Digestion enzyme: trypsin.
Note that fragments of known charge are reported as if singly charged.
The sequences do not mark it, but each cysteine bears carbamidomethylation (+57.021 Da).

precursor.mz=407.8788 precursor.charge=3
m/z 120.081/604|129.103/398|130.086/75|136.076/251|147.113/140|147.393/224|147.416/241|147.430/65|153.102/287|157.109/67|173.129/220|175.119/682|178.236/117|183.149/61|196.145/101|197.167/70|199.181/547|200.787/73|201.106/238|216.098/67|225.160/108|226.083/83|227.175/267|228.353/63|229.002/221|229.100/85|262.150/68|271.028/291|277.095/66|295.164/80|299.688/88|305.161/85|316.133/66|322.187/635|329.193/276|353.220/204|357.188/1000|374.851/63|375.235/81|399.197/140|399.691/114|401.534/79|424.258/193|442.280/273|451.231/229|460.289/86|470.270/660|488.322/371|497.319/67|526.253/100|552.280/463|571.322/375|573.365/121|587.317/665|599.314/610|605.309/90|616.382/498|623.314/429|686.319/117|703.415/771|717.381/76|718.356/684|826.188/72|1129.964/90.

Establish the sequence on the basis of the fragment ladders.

For precursor m/z 407.8788 and charge 3+: neutral mass 1220.615 Da.

y ladder as read from the C-terminus, with water plus a proton (19.018) as the base:
y1 175.119: +156.101 = R
y2 322.187: +147.068 = F
y3 451.231: +129.044 = E
y4 552.280: +101.049 = T
y5 623.314: +71.034 = A
End of the y ladder to MH+: 598.31 = a gap, left open

The b ions, taken from the N-terminus, build up from a proton (1.007):
b ion 357.188: +356.181 = a gap, left open
b ion 470.270: +113.082 = L/I
b ion 599.314: +129.044 = E

Partial sequence: (356.181 Da)LEATEFR. L = Leu or Ile.

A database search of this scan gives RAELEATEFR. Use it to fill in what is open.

356.181: RAE, 356.181 by calculation
The whole peptide comes to 1220.615 Da, against 1220.615 measured.

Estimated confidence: secure
Peak identities: 357.188 b3, 175.119 y1, 470.270 b4, 322.187 y2, 599.314 b5, 120.081 F immonium, 552.280 y4, 623.314 y5, 571.322 a5, 329.193 a3, 442.280 a4, 451.231 y3, 605.309 y5-H2O, 305.161 y2-NH3, 157.109 y1-H2O